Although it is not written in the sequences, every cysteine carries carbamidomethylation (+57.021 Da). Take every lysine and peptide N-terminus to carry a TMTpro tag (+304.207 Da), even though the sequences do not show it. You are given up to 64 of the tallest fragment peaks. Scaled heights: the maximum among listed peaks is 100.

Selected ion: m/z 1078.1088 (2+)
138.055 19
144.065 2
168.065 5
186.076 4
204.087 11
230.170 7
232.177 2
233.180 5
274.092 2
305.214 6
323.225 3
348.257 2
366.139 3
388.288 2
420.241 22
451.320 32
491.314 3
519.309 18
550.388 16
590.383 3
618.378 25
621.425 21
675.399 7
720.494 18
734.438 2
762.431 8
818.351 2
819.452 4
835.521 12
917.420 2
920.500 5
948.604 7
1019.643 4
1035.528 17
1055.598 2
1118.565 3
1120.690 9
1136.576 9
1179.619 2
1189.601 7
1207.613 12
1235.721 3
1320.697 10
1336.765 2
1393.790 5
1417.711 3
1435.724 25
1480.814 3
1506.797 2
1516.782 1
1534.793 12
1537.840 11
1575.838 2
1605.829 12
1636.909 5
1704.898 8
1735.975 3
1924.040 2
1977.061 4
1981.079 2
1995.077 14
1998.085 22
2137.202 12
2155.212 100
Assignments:
intact tag	305.214
b(1)	420.241
y(1)	451.320
a(2)	491.314
b(2)	519.309
y(2)	550.388
a(3)	590.383
b(3)	618.378
y(3)	621.425
b(4)	675.399
y(4)	720.494
a(5)	734.438
b(5)	762.431
b(6)	819.452
y(5)	835.521
b(7)	920.500
y(6)	948.604
y(7)	1019.643
b(8)	1035.528
b(9)-H2O	1118.565
y(8)	1120.690
b(9)	1136.576
a(10)	1179.619
b(10)-H2O	1189.601
b(10)	1207.613
y(9)	1235.721
b(11)	1320.697
y(10)	1336.765
y(11)	1393.790
b(12)-H2O	1417.711
b(12)	1435.724
y(12)	1480.814
a(13)	1506.797
b(13)-H2O	1516.782
b(13)	1534.793
y(13)	1537.840
b(14)	1605.829
y(14)	1636.909
b(15)	1704.898
y(15)	1735.975
prec	2155.212
First choice: DVVGSGTDTALDVAVK
Match confidence: secure
Modifications: only the fixed ones | Theoretical neutral mass: 2154.2029 Da | Error: +0.1 ppm | Measured neutral mass: 2154.203 Da | Residues whose order the peaks leave open: none

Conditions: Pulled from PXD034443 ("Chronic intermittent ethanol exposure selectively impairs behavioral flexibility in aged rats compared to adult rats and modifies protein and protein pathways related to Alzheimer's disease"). This sample is of Rattus norvegicus origin. Sample conditions: material: hippocampus; time: aged (70 weeks old at start); tmt mix: ethanol gavage and water gavage rats; fraction: 20. The protein sample was treated with trypsin for digestion. Which instrument? Q Exactive HF.